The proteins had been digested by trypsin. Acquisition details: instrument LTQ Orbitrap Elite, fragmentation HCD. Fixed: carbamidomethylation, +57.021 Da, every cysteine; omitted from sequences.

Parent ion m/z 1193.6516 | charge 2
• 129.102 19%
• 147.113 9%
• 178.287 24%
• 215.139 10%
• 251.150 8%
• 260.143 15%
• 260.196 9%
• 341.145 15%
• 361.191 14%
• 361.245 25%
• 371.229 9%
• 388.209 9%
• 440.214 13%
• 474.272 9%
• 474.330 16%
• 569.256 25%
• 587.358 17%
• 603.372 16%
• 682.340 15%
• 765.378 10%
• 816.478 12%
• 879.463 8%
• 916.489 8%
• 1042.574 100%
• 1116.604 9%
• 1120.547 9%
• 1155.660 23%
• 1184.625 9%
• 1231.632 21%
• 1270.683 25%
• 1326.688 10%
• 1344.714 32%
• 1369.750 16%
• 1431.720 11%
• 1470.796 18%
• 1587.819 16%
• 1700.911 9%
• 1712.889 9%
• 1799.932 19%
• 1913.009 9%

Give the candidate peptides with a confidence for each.
1) MKTILSNQTVDIPENVEITLK [near certain]

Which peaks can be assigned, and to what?
| m/z | ion |
|---|---|
| 129.102 | y1-H2O |
| 147.113 | y1 |
| 215.139 | TI internal |
| 260.143 | b2 |
| 260.196 | y2 |
| 341.145 | PEN internal |
| 361.191 | b3 |
| 361.245 | y3 |
| 440.214 | PENV internal |
| 474.272 | b4 |
| 474.330 | y4 |
| 569.256 | PENVE internal |
| 587.358 | b5 |
| 603.372 | y5 |
| 682.340 | PENVEI internal |
| 816.478 | y7 |
| 916.489 | b8 |
| 1042.574 | y9 |
| 1116.604 | b10 |
| 1155.660 | y10 |
| 1184.625 | p-H2O^2+ |
| 1231.632 | b11 |
| 1270.683 | y11 |
| 1326.688 | b12-H2O |
| 1344.714 | b12 |
| 1369.750 | y12 |
| 1470.796 | y13 |
| 1712.889 | y15 |
| 1799.932 | y16 |
| 1913.009 | y17 |